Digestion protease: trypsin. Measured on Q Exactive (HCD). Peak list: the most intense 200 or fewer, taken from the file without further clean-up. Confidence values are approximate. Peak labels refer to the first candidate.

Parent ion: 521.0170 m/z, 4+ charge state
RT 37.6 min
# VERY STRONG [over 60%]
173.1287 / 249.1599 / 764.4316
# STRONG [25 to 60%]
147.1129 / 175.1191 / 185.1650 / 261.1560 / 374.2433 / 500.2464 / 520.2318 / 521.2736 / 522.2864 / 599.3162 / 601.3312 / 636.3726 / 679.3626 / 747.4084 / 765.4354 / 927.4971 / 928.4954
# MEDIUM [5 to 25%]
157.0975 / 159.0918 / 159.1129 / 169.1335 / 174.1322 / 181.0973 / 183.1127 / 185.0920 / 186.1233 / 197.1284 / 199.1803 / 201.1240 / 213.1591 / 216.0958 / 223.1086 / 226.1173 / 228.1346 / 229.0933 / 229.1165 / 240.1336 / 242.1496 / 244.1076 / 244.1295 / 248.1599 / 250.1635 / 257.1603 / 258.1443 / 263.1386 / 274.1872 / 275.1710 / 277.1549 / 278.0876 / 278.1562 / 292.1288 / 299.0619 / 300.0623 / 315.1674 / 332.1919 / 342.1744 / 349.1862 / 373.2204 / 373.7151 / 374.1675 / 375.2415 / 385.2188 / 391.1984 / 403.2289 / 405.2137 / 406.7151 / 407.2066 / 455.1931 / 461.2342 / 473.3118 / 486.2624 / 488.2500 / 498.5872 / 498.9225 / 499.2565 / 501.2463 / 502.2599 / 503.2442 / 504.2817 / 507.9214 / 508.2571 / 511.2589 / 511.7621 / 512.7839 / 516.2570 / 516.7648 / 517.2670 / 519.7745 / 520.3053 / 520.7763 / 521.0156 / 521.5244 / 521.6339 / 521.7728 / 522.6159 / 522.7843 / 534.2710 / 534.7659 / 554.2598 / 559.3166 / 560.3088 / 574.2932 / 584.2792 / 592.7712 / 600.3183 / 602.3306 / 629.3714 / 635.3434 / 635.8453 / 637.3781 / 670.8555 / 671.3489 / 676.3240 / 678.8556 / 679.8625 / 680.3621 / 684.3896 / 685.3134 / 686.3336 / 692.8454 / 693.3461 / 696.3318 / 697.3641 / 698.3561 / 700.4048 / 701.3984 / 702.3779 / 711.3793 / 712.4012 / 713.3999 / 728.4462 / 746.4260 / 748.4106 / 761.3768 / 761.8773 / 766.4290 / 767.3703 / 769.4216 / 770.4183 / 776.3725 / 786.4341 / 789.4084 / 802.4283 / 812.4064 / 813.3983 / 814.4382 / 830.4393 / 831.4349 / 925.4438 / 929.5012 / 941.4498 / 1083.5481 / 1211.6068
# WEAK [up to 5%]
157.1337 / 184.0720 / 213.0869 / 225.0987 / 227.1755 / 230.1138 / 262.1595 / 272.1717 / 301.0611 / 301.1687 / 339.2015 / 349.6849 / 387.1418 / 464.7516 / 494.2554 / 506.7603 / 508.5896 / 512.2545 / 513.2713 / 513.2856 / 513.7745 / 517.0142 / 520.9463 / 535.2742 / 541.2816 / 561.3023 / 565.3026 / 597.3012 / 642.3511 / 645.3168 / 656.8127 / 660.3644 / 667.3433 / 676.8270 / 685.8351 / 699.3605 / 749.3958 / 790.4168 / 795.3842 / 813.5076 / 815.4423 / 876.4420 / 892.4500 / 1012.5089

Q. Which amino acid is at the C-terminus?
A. Lysine, symbol K.

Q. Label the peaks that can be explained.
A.
147.1129 y1 +K
275.1710 y2 +Q
332.1919 y3 +G
461.2342 y4 +E
560.3088 y5 +V
697.3641 y6 +H
349.1862 y6++
592.7712 y10++
656.8127 y11++ +K
385.2188 b3 +RVE
500.2464 b4 +D
599.3162 b5 +V
712.4012 b6 +L
769.4216 b7 +G
692.8454 b12++
761.3768 b13++ +H
507.9214 b13+++
257.1603 y2-H2O
258.1443 y2-NH3
315.1674 y3-NH3
676.3240 y12-H2O++
516.7648 parent-NH3++++
521.0156 parent++++
501.2463 internal KGWE
159.0918 imm W
349.6849 y6++ iso1
508.2571 b13+++ iso1
508.5896 b13+++ iso2
517.0142 parent-NH3++++ iso1
517.2670 parent-NH3++++ iso2
600.3183 b5 iso1
676.8270 y12-H2O++ iso1
693.3461 b12++ iso1
713.3999 b6 iso1
761.8773 b13++ iso1
770.4183 b7 iso1

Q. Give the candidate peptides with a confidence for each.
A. RVEDVLGKGWEN(+0.98)HVEGQK [very likely, 95%]

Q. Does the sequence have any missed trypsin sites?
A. 2, located after R1 and K8.

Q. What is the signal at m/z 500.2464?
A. m/z 500.2464 is assigned as b4, that is, the first 4 residues (RVED), charge 1+.

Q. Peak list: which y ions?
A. y1, y2, y3, y4, y5, y6, y10 and y11.